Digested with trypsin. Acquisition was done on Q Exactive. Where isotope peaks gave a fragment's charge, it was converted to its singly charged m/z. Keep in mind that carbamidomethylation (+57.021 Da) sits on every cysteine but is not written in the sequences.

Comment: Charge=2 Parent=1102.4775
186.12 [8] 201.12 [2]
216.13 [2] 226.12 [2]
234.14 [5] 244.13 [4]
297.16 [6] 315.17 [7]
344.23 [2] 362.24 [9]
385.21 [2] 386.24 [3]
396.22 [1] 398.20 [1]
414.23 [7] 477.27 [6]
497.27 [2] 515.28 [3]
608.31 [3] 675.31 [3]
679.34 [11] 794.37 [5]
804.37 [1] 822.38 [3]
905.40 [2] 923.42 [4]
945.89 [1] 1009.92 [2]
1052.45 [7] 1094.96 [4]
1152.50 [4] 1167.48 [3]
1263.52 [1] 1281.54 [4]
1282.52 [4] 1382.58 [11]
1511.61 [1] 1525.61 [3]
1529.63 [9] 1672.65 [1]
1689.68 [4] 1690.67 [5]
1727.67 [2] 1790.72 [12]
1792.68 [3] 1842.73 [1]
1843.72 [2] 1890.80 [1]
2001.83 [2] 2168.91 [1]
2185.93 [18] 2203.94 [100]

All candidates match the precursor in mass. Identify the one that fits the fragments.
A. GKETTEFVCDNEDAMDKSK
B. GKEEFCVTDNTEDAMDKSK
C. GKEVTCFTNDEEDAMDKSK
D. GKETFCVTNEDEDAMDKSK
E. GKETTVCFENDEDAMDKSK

C, that is, GKEVTCFTNDEEDAMDKSK. How many b and y ions does each candidate match? 17 for A, 14 for B, 25 for C, 17 for D and 16 for E.

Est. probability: 0.99
Ion assignments:
ion	m/z
y2	234.14
y3	362.24
y4	477.27
y5	608.31
y6	679.34
y7	794.37
y9	1052.45
y10	1167.48
y12	1382.58
y13	1529.63
y14	1689.68
y15	1790.72
y17++	1009.92
b2	186.12
b3	315.17
b4	414.23
b5	515.28
b6	675.31
b7	822.38
b8	923.42
b10	1152.50
b11	1281.54
b13	1525.61
b15	1727.67
b16	1842.73
y2-H2O	216.13
y3-H2O	344.23
y13-H2O	1511.61
y14-NH3	1672.65
y17-NH3	2001.83
b3-H2O	297.16
b4-H2O	396.22
b5-H2O	497.27
b7-H2O	804.37
b11-H2O	1263.52
a4	386.24
prec	2203.94
VT internal	201.12
DK internal	244.13
b16 iso1	1843.72